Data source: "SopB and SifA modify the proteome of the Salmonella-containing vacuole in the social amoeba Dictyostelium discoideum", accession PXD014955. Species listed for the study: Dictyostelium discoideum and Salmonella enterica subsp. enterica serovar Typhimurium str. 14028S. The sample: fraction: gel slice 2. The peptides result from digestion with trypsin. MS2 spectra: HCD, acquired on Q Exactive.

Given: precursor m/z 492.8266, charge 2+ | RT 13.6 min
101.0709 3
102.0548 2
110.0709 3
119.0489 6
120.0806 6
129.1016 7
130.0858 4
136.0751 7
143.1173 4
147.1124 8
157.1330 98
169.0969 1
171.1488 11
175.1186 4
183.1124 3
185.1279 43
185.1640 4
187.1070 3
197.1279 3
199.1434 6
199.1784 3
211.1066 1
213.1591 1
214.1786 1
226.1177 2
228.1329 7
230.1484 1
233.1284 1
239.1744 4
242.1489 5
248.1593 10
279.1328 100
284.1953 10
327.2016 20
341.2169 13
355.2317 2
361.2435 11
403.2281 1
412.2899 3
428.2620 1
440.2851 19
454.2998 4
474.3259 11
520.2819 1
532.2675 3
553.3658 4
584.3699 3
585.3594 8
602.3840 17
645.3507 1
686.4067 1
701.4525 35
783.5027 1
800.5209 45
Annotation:
| m/z | ion |
|---|---|
| 147.1124 | y1 |
| 248.1593 | y2 |
| 361.2435 | y3 |
| 474.3259 | y4 |
| 602.3840 | y5 |
| 701.4525 | y6 |
| 800.5209 | y7 |
| 185.1279 | b2 |
| 284.1953 | b3 |
| 129.1016 | y1-H2O |
| 130.0858 | y1-NH3 |
| 230.1484 | y2-H2O |
| 584.3699 | y5-H2O |
| 585.3594 | y5-NH3 |
| 157.1330 | a2 |
| 171.1488 | VV-CO internal |
| 185.1640 | IV-CO internal |
| 199.1434 | VV internal |
| 213.1591 | IV internal |
| 228.1329 | VQ internal |
| 242.1489 | QL internal |
| 327.2016 | VVQ internal |
| 341.2169 | VQL internal |
| 355.2317 | QLI internal |
| 440.2851 | IVVQ internal |
| 454.2998 | VQLI internal |
| 101.0709 | imm Q |
Shortlist:
1. AIVVQLITK (99%)
Mods: none
Chemical formula: C46H85N11O12
Calculated mass: 983.6379 Da
Precursor error: +0.7 ppm
Matched intensity: 70%
Protein: von Willebrand factor A domain-containing protein DDB_G0286969 (DDB_G0286969, C7G046)
Location: 1453-1461
Precursor neutral mass: 983.639 Da
Order not shown by the fragments: A1-I2